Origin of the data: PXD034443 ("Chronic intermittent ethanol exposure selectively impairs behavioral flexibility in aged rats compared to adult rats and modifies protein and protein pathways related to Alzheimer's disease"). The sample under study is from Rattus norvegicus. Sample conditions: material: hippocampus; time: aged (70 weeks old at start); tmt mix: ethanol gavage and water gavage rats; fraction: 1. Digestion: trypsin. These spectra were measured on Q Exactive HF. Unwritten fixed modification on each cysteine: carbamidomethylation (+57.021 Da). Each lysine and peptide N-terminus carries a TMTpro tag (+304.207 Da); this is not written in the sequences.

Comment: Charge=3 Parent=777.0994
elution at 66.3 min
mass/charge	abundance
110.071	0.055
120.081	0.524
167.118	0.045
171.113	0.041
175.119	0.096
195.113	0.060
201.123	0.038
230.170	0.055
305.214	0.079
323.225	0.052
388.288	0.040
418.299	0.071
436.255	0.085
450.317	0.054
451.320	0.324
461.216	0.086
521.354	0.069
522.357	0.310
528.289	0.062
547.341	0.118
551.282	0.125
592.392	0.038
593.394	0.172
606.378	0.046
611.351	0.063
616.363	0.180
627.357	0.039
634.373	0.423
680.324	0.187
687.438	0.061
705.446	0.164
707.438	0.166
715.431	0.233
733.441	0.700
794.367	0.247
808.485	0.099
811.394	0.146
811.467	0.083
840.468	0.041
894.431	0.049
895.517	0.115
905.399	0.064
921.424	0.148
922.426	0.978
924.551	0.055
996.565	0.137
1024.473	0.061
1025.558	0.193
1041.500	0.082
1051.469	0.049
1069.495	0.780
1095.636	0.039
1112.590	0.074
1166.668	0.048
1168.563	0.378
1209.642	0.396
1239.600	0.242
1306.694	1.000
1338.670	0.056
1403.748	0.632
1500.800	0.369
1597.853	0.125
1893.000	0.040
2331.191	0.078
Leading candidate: LESVPPPPPSPSAAAVGAPGAR
Reliability: 0.90
Runners-up: none found
Mods: only the fixed ones | Monoisotopic mass: 2328.2762 Da | Error: +0.1 ppm | Bond coverage: 8 of 21 | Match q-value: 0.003 | From protein: Arf-GAP with GTPase, ANK repeat and PH domain-containing protein 2 (Agap2, Q8CGU4) | Species: Rattus norvegicus | Observed mass: 2328.276 Da
Annotated peaks: 733.441 b4; 634.373 b3; 715.431 b4-H2O; 616.363 b3-H2O; 705.446 a4; 547.341 b2; 175.119 y1; 305.214 intact tag; 418.299 b1; 528.289 y6; 606.378 a3; 840.468 y10; 627.357 y7